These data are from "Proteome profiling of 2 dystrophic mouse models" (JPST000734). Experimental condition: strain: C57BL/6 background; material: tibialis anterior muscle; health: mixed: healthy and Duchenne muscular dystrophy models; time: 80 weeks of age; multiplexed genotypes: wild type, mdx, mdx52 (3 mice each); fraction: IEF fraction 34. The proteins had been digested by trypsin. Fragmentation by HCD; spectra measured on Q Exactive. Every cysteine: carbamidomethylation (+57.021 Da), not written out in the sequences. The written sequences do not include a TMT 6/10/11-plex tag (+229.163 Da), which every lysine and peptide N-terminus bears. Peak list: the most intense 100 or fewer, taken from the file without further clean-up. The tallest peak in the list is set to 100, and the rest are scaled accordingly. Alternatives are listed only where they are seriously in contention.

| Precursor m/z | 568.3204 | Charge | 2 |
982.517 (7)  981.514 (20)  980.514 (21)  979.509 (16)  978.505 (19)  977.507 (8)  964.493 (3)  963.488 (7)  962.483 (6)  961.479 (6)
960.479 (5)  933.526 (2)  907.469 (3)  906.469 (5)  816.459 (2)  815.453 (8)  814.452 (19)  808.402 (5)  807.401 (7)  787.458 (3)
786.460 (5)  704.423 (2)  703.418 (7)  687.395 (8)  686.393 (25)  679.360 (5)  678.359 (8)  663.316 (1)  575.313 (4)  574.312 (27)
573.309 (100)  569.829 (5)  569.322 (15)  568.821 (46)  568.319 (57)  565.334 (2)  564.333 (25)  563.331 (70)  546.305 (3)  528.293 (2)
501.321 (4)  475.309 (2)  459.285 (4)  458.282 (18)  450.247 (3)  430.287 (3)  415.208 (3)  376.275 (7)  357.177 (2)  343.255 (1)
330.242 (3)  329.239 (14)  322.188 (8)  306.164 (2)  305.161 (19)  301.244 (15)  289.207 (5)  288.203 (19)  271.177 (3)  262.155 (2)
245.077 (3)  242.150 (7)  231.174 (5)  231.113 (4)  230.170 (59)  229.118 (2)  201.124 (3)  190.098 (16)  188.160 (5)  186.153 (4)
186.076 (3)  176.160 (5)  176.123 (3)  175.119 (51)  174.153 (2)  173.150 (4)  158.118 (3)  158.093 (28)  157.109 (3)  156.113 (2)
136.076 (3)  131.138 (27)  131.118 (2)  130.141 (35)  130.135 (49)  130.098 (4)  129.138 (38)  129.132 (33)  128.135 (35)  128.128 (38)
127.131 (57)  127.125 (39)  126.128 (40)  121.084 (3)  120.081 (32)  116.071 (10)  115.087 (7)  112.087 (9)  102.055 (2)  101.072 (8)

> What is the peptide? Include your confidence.
VEDLQFR
How sure: very high, 99%

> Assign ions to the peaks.
101.072: Imm-Q
102.055: Imm-E
112.087: Imm-R-NH3
120.081: Imm-F
121.084: Imm-F+i
126.128: reporter
127.125: reporter
127.131: reporter
128.128: reporter
128.135: reporter
129.132: reporter
129.138: reporter
130.135: reporter
130.141: reporter
131.138: reporter
157.109: y1-H2O
158.093: y1-NH3
175.119: y1
176.123: y1+i
201.124: int DL-CO
229.118: int DL
230.170: intact tag
231.174: intact tag+i
242.150: int LQ
245.077: int ED
301.244: a1
305.161: y2-NH3
306.164: y2-NH3+i
322.188: y2
329.239: b1
330.242: b1+i
357.177: int DLQ
430.287: a2
450.247: y3
458.282: b2
459.285: b2+i
546.305: y4-NH3
563.331: y4
564.333: y4+i
565.334: y4+2i
568.319: precursor²⁺
568.821: precursor²⁺+i
569.322: precursor²⁺+2i
569.829: precursor²⁺+3i
573.309: b3
574.312: b3+i
575.313: b3+2i
678.359: y5
679.360: y5+i
686.393: b4
687.395: b4+i
786.460: a5
787.458: a5+i
807.401: y6
808.402: y6+i
814.452: b5
815.453: b5+i
816.459: b5+2i

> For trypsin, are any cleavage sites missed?
None were missed.

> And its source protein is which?
CAP-Gly domain-containing linker protein 1 (Clip1, Q922J3), residues 437 to 443; the same sequence is also encoded elsewhere (other genes: 2).

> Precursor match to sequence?
The m/z calculates to 568.3191, so the error is +2.3 ppm.

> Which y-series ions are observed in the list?
y1, y2, y3, y4, y5 and y6.